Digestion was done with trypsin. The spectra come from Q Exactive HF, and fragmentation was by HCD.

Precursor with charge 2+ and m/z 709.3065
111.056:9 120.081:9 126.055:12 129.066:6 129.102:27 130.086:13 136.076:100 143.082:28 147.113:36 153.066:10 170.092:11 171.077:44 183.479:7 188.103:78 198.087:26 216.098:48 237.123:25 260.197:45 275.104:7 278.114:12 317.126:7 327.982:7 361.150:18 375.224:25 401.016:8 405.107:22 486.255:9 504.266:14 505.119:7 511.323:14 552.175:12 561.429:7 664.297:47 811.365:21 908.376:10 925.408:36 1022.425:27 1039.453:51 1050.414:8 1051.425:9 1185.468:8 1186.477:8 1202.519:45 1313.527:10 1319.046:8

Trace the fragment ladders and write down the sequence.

Neutral precursor mass: 1416.598 Da, from m/z 709.3065 at charge 2+.

Reading the y ions from the C-terminus, with water plus a proton (19.018) as the start:
y1 147.113: +128.095 = K
y2 260.197: +113.084 = L/I
y3 375.224: +115.027 = D
y4 504.266: +129.042 = E
y5 664.297: +160.031 = C(+57.02)
y6 811.365: +147.068 = F
y7 925.408: +114.043 = N
y8 1039.453: +114.045 = N
y9 1202.519: +163.066 = Y
Interval from the last y ion to the full peptide (MH+): 215.09 = maybe N + T, or Q + S; order not shown

Result: (215.09 Da)YNNFC(cam)EDLK, incomplete where a mass is shown. Each L may be isoleucine.

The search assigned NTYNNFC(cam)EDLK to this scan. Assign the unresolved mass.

215.09 = NT (calculated 215.091)
The peptide's calculated mass is 1416.598 Da.

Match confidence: almost certain
Peak annotations: imm. Y (136.076), a2 (188.103), y8 (1039.453), b2 (216.098), y5 (664.297), y9 (1202.519), y2 (260.197), y1 (147.113), y7 (925.408), y1-H2O (129.102), y8-NH3 (1022.425), b2-H2O (198.087), y3 (375.224), int. C(cam)ED (405.107), y6 (811.365), b3-H2O (361.150), y4 (504.266), y1-NH3 (130.086), int. FC(cam)ED (552.175), int. YN (278.114), y7-NH3 (908.376), imm. F (120.081), y4-H2O (486.255)